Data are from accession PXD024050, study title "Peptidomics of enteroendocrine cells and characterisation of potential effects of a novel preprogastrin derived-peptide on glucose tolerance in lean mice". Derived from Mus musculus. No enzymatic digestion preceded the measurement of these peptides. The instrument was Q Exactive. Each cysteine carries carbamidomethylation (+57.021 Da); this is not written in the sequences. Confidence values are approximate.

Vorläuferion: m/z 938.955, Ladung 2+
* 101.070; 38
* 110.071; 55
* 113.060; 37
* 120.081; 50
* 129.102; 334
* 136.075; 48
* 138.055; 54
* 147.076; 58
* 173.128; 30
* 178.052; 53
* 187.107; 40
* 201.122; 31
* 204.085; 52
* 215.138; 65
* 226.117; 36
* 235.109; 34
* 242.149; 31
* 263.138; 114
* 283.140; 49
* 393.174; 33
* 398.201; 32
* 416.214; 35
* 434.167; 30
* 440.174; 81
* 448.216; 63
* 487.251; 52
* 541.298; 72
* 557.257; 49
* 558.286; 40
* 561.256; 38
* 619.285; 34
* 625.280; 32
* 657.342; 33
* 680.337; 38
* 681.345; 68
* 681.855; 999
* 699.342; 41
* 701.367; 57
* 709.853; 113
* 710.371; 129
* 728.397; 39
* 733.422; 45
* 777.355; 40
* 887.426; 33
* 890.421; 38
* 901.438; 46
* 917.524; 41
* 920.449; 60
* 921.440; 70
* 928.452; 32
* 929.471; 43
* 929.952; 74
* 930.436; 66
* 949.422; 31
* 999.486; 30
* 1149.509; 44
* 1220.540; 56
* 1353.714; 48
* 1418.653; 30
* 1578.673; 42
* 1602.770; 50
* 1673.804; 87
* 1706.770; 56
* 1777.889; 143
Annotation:
147.076 → y2+
777.355 → y8+
949.422 → y10+
1149.509 → y12+
1220.540 → y13+
1578.673 → y17+
1706.770 → y18+
657.342 → b7+
728.397 → b8+
928.452 → b10+
999.486 → b11+
1602.770 → b16+
1673.804 → b17+
901.438 → b19++
710.371 → b8-H2O+
929.952 → p-H2O++
930.436 → p-NH3++
Peptide: AVKSAEAAAEATKNMEAGAG [strong, 90%]
Modified residues: none
Elemental formula: C76H129N23O30S
Calculated monoisotopic mass: 1875.8996 Da
Explained intensity: 20%
Bonds covered: 11 of 19
Protein match: Triokinase/FMN cyclase (Tkfc, Q8VC30)
Protein positions: 523-542
Organism: Mus musculus
Measured neutral mass: 1875.895 Da
Order not fixed by the main ion series: A1-V2, S4-A7, A9-E10, K13-E16